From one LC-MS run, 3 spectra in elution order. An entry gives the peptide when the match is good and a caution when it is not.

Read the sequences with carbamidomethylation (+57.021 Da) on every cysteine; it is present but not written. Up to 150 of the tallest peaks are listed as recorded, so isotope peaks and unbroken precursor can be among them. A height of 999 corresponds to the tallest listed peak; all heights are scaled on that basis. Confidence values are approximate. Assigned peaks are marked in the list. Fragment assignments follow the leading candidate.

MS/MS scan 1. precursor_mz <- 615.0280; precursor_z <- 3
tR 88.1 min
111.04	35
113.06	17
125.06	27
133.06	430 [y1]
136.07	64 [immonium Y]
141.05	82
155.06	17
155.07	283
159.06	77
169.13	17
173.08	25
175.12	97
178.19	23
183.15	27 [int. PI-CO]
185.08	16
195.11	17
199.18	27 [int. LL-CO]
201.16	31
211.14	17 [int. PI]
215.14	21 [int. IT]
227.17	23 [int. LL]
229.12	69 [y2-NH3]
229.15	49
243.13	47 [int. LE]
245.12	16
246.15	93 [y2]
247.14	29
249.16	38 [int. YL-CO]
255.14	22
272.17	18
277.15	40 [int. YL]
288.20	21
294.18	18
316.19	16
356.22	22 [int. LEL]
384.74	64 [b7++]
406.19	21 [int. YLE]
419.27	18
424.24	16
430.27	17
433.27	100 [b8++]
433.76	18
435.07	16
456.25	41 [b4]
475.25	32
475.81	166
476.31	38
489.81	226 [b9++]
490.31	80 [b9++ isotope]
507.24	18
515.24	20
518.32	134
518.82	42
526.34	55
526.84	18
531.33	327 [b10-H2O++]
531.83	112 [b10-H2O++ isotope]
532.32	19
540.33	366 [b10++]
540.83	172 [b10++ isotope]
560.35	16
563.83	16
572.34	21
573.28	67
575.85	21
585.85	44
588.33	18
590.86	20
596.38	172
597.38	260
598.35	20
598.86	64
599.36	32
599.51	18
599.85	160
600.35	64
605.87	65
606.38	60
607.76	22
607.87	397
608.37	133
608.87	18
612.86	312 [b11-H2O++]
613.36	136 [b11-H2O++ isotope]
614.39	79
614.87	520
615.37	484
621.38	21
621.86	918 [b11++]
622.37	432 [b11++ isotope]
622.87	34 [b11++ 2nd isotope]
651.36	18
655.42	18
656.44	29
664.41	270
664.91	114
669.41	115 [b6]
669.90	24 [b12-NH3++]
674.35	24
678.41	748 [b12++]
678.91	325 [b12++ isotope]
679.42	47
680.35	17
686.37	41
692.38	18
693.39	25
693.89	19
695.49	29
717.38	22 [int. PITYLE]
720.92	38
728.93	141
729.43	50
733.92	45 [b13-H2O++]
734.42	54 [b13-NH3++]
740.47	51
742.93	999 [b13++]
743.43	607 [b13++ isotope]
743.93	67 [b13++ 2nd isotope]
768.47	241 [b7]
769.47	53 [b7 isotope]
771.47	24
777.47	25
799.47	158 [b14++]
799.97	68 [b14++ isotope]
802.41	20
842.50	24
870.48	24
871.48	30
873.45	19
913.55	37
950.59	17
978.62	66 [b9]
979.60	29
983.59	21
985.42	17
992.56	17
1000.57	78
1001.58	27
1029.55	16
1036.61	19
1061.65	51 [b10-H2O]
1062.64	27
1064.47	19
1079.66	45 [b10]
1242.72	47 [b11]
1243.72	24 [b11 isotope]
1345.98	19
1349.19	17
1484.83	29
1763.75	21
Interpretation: GNQK[Dimethyl]GK[Dimethyl]VPITYLELLN (very likely)
Calculated mass: 1842.0615 Da
Matched intensity: 58%
Cleavages seen: 11 of 15
Order taken from the database: G1-K4, G5-K6

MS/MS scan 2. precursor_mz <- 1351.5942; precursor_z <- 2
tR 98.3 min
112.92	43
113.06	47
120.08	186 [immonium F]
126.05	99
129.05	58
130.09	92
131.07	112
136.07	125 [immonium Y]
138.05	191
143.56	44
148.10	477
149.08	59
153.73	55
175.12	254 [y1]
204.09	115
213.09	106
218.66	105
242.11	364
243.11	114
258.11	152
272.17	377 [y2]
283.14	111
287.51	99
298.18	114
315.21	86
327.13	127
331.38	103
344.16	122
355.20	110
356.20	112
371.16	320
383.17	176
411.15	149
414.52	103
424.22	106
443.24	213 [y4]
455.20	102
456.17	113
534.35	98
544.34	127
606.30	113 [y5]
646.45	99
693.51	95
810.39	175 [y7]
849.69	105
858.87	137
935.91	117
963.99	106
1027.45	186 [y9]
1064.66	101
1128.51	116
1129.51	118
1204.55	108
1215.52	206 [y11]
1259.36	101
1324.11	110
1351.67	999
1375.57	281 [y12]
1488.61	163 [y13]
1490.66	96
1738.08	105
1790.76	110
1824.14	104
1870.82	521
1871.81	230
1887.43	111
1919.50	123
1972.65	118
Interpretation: AQETNHSQAPM[Oxidation]LCSTGCGFYGNPR selected as M+3 (likely) or AQETN[Deamidated]HSQAPM[Oxidation]LCSTGCGFYGNPR selected as M+2 (long shot)
A deamidated peptide is hard to tell from a heavier isotope of the unmodified one.

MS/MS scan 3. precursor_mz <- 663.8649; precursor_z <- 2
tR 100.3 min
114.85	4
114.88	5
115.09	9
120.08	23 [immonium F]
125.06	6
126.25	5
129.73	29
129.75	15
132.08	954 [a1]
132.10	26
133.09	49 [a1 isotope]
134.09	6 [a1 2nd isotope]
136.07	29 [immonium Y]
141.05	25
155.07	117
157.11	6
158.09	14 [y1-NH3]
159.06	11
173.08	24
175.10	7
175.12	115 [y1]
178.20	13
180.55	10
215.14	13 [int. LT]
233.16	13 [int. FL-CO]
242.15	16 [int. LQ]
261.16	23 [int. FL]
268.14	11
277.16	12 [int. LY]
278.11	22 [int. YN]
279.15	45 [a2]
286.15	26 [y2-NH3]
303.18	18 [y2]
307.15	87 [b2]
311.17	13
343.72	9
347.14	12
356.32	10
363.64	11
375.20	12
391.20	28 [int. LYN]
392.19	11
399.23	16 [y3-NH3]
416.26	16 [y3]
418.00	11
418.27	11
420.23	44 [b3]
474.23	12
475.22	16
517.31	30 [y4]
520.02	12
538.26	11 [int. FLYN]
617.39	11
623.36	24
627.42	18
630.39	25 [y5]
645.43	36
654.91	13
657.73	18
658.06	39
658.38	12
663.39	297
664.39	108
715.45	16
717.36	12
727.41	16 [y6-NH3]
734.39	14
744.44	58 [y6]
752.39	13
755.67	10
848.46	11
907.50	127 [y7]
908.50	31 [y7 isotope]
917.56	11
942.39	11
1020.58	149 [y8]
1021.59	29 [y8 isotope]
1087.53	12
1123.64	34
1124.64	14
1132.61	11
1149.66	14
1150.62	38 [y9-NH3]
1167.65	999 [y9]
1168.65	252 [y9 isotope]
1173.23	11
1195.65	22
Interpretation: [Dimethyl]-MFLYNLTLQR (very likely)
Calculated mass: 1325.7166 Da
Matched intensity: 73%
Cleavages seen: 9 of 9
Order taken from the database: none

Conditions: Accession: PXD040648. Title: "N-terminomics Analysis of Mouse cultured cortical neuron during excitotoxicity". Derived from Mus musculus. The study asks which neuronal proteins are proteolytically processed during glutamate-induced excitotoxicity, using N-terminomics (TAILS) on cultured mouse cortical neurons. Untreated neurons and neurons treated with 100 µM glutamate, with or without 20 µM calpeptin, for 30 or 240 min were differentially dimethyl-labelled and combined 1:1, in three biological replicates. These runs appear to be fractions of a calpeptin plus glutamate, 240 min, replicate 3 mix. Experimental condition: strain: C57BL/6; material: primary cortical neurons (embryonic, 7 days in vitro); medium: neurobasal medium with B27; extract: N-terminal peptide enrichment (TAILS); fraction: fraction 1. The protease here was trypsin. The instrument was LTQ Orbitrap, and the fragmentation method was HCD.